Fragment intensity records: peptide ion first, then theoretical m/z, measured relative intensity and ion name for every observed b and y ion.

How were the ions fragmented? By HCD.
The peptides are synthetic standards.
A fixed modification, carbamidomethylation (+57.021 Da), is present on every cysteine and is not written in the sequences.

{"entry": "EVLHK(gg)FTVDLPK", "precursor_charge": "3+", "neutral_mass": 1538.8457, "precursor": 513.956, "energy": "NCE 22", "data": {"147.1128": [10, "y1+"], "229.1183": [16, "b2+"], "244.1656": [22, "y2+"], "286.1761": [6, "y5++"], "336.7000": [7, "y6++"], "357.2496": [20, "y3+"], "410.2342": [7, "y7++"], "434.7374": [8, "b6++"], "472.2766": [38, "y4+"], "531.3031": [22, "y8++"], "571.3450": [48, "y5+"], "599.8326": [36, "y9++"], "648.8510": [7, "b10++"], "656.3746": [100, "y10++"], "672.3926": [64, "y6+"], "697.3774": [5, "b11++"], "705.9088": [7, "y11++"], "819.4611": [16, "y7+"]}}

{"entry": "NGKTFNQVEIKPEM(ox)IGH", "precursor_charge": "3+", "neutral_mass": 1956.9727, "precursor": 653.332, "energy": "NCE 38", "data": {"156.0768": [100, "y1+"], "172.0717": [3, "b2+"], "213.0982": [35, "y2+"], "300.1666": [4, "b3+"], "326.1823": [10, "y3+"], "331.6665": [4, "b6++"], "350.1602": [5, "y6++"], "395.6957": [6, "b7++"], "401.2143": [7, "b4+"], "414.2076": [5, "y7++"], "473.2177": [8, "y4+"], "548.2827": [3, "b5+"], "584.8052": [1, "y10++"], "602.2603": [3, "y5+"], "662.3256": [7, "b6+"], "699.3130": [35, "y6+"], "705.8559": [1, "y12++"], "743.3884": [2, "b13++"], "779.3901": [2, "y13++"], "790.3842": [10, "b7+"], "827.4080": [9, "y7+"], "889.4526": [2, "b8+"], "940.4921": [3, "y8+"], "1018.4952": [4, "b9+"], "1069.5347": [5, "y9+"], "1168.6030": [2, "y10+"]}}

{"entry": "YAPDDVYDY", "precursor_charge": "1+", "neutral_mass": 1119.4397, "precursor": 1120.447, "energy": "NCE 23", "data": {"447.1874": [1, "b4+"], "460.1714": [1, "y3+"], "559.2399": [1, "y4+"], "562.2144": [6, "b5+"], "661.2828": [43, "b6+"], "674.2668": [1, "y5+"], "824.3461": [22, "b7+"], "886.3465": [100, "y7+"], "939.3730": [19, "b8+"], "957.3836": [4, "y8+"]}}

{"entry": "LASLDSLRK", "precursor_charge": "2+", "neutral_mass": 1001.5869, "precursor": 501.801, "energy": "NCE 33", "data": {"147.1128": [11, "y1+"], "185.1284": [42, "b2+"], "272.1605": [17, "b3+"], "303.2139": [3, "y2+"], "309.6821": [3, "y5++"], "366.2242": [10, "y6++"], "409.7402": [37, "y7++"], "416.2980": [4, "y3+"], "445.2587": [26, "y8++"], "503.3300": [36, "y4+"], "618.3569": [71, "y5+"], "731.4410": [26, "y6+"], "818.4730": [100, "y7+"], "856.4887": [2, "b8+"], "889.5101": [40, "y8+"]}}

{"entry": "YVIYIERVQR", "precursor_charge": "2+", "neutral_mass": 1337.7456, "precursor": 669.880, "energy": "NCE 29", "data": {"175.1190": [75, "y1+"], "263.1390": [100, "b2+"], "303.1775": [5, "y2+"], "376.2231": [36, "b3+"], "400.7405": [5, "y6++"], "402.2459": [15, "y3+"], "482.2722": [23, "y7++"], "538.8142": [46, "y8++"], "558.3470": [34, "y4+"], "588.3484": [18, "y9++"], "687.3896": [9, "y5+"], "781.4131": [4, "b6+"], "800.4737": [9, "y6+"], "937.5142": [5, "b7+"], "963.5370": [16, "y7+"], "1036.5826": [9, "b8+"], "1076.6211": [13, "y8+"], "1164.6411": [59, "b9+"]}}

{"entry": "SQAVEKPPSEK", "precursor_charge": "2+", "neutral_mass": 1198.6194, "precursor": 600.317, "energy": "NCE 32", "data": {"147.1128": [14, "y1+"], "216.0979": [98, "b2+"], "287.1350": [76, "b3+"], "363.1874": [4, "y3+"], "386.2034": [11, "b4+"], "457.2531": [6, "y8++"], "460.2402": [8, "y4+"], "492.7717": [27, "y9++"], "515.2460": [4, "b5+"], "527.2642": [7, "b10++"], "557.2930": [100, "y5+"], "685.3879": [24, "y6+"], "814.4305": [50, "y7+"], "913.4989": [37, "y8+"], "984.5360": [68, "y9+"]}}

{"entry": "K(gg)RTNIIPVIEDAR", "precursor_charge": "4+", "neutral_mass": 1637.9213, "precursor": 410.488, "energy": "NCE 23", "data": {"175.1190": [5, "y1+"], "245.6164": [2, "y4++"], "246.1561": [32, "y2+"], "280.8398": [8, "b6+++"], "302.1585": [17, "y5++"], "307.6721": [3, "b4++"], "313.1908": [5, "b7+++"], "361.1830": [29, "y3+"], "364.2141": [43, "b5++"], "399.2463": [1, "b2+"], "400.2191": [9, "y7++"], "420.7561": [71, "b6++"], "469.2825": [84, "b7++"], "490.2256": [100, "y4+"], "518.8167": [48, "b8++"], "575.3588": [5, "b9++"], "603.3097": [61, "y5+"], "614.3369": [4, "b4+"], "702.3781": [4, "y6+"], "727.4210": [25, "b5+"], "799.4308": [17, "y7+"], "840.5050": [25, "b6+"], "1036.6262": [2, "b8+"]}}

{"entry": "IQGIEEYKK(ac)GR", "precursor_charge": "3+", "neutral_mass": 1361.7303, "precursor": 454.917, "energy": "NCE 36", "data": {"175.1190": [17, "y1+"], "232.1404": [43, "y2+"], "242.1499": [14, "b2+"], "265.6741": [12, "y4++"], "299.1714": [16, "b3+"], "347.2057": [29, "y5++"], "402.2459": [92, "y3+"], "411.7271": [9, "y6++"], "476.2484": [26, "y7++"], "530.3409": [87, "y4+"], "532.7904": [8, "y8++"], "561.3011": [26, "y9++"], "625.3304": [2, "y10++"], "693.4042": [100, "y5+"], "822.4468": [75, "y6+"], "951.4894": [90, "y7+"], "1064.5735": [9, "y8+"], "1121.5950": [8, "y9+"]}}

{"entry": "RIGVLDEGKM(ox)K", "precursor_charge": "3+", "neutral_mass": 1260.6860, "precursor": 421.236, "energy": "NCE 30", "data": {"147.1128": [5, "y1+"], "240.1360": [7, "y4++"], "270.1924": [2, "b2+"], "294.1482": [9, "y2+"], "304.6573": [6, "y5++"], "327.2139": [21, "b3+"], "362.1707": [6, "y6++"], "418.7128": [4, "y7++"], "422.2432": [3, "y3+"], "426.2823": [100, "b4+"], "479.2646": [15, "y4+"], "539.3664": [16, "b5+"], "608.3073": [8, "y5+"], "654.3933": [25, "b6+"], "723.3342": [15, "y6+"], "783.4359": [2, "b7+"], "836.4182": [2, "y7+"], "840.4574": [1, "b8+"]}}